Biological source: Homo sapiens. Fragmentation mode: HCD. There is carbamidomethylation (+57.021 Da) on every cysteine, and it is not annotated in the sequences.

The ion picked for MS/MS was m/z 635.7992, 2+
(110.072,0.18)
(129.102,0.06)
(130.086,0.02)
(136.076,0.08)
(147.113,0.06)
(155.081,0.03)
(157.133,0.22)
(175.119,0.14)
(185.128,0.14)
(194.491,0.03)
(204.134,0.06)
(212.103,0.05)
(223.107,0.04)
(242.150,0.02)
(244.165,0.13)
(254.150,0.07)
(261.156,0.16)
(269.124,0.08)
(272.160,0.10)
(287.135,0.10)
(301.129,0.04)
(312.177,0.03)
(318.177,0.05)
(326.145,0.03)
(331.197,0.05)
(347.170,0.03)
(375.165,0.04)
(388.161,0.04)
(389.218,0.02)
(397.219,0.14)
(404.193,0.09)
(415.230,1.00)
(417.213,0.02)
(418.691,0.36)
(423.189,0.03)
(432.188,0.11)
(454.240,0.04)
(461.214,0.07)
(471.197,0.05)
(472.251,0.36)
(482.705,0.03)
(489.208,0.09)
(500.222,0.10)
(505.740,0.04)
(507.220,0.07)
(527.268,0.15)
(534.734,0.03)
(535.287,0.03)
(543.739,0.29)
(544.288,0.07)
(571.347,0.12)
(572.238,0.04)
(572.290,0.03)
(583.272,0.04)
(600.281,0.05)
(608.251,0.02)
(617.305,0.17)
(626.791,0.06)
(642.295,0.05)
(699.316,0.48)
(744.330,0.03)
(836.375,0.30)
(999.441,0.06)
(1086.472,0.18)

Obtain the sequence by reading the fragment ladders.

Given a precursor m/z of 635.7992 and a charge of 2+, the neutral mass equals 1269.584 Da.

y-ion ladder, read starting at the C-terminus, from H2O plus a proton (19.018):
y1 175.119: +156.101 = R
y2 312.177: +137.058 = H
y4 527.268: +215.091 = maybe N + T, or Q + S; order not shown
y5 642.295: +115.027 = D
y6 699.316: +57.021 = G
y7 836.375: +137.059 = H
y8 999.441: +163.066 = Y
y9 1086.472: +87.031 = S
Gap from the last y ion to MH+: 184.12 = maybe A + L/I; order not shown

b series, reading in from the N-terminus, initial value a proton (1.007):
b2 185.128: +184.121 = maybe A + L/I; order not shown
b3 272.160: +87.032 = S
b(n) 744.330: +472.170 = an unread stretch

That gives [gap 184.121]SYHGD[gap 215.091]HR; these steps do not settle the rest.

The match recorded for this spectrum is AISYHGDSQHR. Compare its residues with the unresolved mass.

The gap of 184.121 is AI, calculated 184.121.
The gap of 215.091 is SQ, calculated 215.091.
Whole peptide: calculated 1269.585 Da, measured 1269.584.

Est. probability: 99%
Interpreted peaks: 175.119: y1 | 312.177: y2 | 527.268: y4 | 642.295: y5 | 699.316: y6 | 836.375: y7 | 418.691: y7^2+ | 999.441: y8 | 500.222: y8^2+ | 1086.472: y9 | 543.739: y9^2+ | 600.281: y10^2+ | 185.128: b2 | 272.160: b3 | 744.330: b7 | 534.734: y9-H2O^2+ | 254.150: b3-H2O | 417.213: b4-H2O | 157.133: a2 | 244.165: a3 | 626.791: prec-H2O^2+ | 301.129: int YH | 388.161: int SYH | 110.072: imm. H | 136.076: imm. Y